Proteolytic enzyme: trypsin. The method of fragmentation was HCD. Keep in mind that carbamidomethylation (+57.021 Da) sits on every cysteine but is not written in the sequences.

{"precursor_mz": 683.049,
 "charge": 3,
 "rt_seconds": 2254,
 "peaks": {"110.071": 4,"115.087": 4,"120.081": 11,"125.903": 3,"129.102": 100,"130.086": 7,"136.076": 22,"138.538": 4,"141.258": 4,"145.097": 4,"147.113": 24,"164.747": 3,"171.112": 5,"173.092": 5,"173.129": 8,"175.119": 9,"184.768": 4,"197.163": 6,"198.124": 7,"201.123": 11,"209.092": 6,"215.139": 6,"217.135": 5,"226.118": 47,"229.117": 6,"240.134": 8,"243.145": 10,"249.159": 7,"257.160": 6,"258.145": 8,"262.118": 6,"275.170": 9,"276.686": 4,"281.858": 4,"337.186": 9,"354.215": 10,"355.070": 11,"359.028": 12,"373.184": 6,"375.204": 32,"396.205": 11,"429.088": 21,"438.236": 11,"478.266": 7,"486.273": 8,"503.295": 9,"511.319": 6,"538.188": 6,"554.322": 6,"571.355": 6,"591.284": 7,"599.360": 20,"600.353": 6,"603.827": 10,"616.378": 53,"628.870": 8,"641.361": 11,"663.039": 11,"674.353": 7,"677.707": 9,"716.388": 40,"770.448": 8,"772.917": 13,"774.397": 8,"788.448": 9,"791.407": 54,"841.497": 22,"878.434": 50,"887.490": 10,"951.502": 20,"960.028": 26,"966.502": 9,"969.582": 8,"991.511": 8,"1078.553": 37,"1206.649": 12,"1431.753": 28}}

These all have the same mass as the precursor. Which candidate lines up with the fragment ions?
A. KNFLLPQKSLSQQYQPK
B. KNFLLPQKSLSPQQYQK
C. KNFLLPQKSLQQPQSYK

B (KNFLLPQKSLSPQQYQK). Ion matches (b and y): 18 for A, 20 for B and 15 for C.

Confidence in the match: secure, 99%
Explained peaks: 147.11 [y1], 275.17 [y2], 438.24 [y3], 791.41 [y6], 396.21 [y6^2], 878.43 [y7], 991.51 [y8], 1078.55 [y9], 1206.65 [y10], 603.83 [y10^2], 1431.75 [y12], 716.39 [y12^2], 772.92 [y13^2], 960.03 [y16^2], 243.15 [b2], 503.30 [b4], 616.38 [b5], 841.50 [b7], 969.58 [b8], 628.87 [b11^2], 129.10 [y1-H2O], 130.09 [y1-NH3], 257.16 [y2-H2O], 258.15 [y2-NH3], 951.50 [y16-NH3^2], 226.12 [b2-NH3], 373.18 [b3-NH3], 486.27 [b4-NH3], 599.36 [b5-NH3], 173.13 [SL-CO internal], 201.12 [SL internal], 262.12 [NF internal], 354.22 [PQK internal], 375.20 [NFL internal], 641.36 [PQKSLS internal], 120.08 [Imm-F], 136.08 [Imm-Y]